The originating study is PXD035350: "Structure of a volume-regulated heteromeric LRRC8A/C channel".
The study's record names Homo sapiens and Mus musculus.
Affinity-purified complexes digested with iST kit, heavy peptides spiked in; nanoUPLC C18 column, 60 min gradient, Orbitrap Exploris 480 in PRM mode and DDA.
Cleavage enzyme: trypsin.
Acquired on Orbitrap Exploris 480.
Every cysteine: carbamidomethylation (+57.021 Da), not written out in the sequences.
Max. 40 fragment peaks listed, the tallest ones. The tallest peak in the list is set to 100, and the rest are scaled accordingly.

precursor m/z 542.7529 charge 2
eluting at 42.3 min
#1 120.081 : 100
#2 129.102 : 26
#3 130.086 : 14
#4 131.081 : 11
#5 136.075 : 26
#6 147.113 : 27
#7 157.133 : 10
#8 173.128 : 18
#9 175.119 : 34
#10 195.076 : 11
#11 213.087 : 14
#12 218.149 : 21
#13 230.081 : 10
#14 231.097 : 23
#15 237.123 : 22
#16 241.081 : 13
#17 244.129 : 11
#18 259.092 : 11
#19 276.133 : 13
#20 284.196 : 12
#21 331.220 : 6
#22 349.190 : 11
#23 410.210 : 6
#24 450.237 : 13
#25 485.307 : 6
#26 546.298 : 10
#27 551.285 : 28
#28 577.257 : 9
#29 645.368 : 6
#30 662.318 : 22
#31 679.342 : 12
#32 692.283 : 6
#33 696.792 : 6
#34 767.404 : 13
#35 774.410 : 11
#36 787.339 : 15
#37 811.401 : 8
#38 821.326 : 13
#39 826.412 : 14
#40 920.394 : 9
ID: EEFQTTMAK (prob. 0.99)
Molecular formula: C46H73N11O17S
Theoretical neutral mass: 1083.4907 Da
Precursor mass error: +0.5 ppm
Backbone bonds with an ion: 7 of 8
Precursor neutral mass: 1083.491 Da
Specificity: one end was not made by the enzyme
Stretches of unproven order: none
Interpreted peaks: 120.081 [F immonium], 129.102 [y1-H2O], 130.086 [y1-NH3], 147.113 [y1], 218.149 [y2], 231.097 [a2], 241.081 [b2-H2O], 259.092 [b2], 276.133 [internal FQ], 349.190 [y3], 450.237 [y4], 551.285 [y5], 662.318 [y6-NH3], 679.342 [y6], 826.412 [y7]